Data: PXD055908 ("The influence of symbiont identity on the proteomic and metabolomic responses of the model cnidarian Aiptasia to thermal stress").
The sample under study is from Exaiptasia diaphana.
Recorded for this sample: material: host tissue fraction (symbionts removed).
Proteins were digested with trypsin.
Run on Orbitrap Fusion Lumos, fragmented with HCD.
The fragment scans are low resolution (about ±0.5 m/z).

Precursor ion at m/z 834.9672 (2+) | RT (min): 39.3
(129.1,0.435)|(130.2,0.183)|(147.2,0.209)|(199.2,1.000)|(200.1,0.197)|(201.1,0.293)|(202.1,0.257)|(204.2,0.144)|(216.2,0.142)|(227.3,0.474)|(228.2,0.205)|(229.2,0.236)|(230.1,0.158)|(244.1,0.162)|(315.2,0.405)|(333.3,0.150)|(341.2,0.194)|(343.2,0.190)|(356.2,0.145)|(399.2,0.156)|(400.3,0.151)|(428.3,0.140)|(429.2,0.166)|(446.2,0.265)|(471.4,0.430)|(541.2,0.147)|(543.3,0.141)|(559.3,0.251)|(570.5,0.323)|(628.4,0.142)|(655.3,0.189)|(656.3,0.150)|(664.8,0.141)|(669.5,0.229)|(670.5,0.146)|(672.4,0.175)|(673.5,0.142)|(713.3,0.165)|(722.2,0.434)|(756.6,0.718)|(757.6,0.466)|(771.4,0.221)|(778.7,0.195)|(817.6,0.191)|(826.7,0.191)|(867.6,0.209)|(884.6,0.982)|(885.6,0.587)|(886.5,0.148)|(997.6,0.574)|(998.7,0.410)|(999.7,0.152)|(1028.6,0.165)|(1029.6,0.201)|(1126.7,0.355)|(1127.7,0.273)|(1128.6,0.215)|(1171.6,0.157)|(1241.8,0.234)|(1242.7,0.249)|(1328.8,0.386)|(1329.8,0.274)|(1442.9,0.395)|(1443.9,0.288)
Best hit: LINSDEIQSVVRPAK - 99%
PTMs: none
Elemental formula: C72H125N21O24
Precursor mass error: -0.5 ppm
Intensity explained: 61%
Backbone bonds with an ion: 13 of 14
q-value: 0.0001
From protein: Large ribosomal subunit protein uL4 C-terminal domain-containing protein (A0A913Y4R5)
Protein's organism: Exaiptasia diaphana
Observed mass: 1667.920 Da
Residues the ladder does not order: P13-A14
Annotated peaks: 199.2 a2+ | 884.6 y8+ | 756.6 y7+ | 885.6 y8+ isotope | 997.6 y9+ | 227.3 b2+ | 129.1 y1-H2O+ | 722.2 y13++ | 471.4 y4+ | 998.7 y9+ isotope | 315.2 y3+ | 1442.9 y13+ | 1328.8 y12+ | 1126.7 y10+ | 570.5 y5+ | 201.1 y2-NH3+ | 1443.9 y13+ isotope | 1329.8 y12+ isotope | 1127.7 y10+ isotope | 1241.8 y11+ | 669.5 y6+ | 147.2 y1+ | 778.7 y14++ | 341.2 b3+ | 655.3 b6-NH3+ | 672.4 b6+ | 543.3 b5+ | 428.3 b4+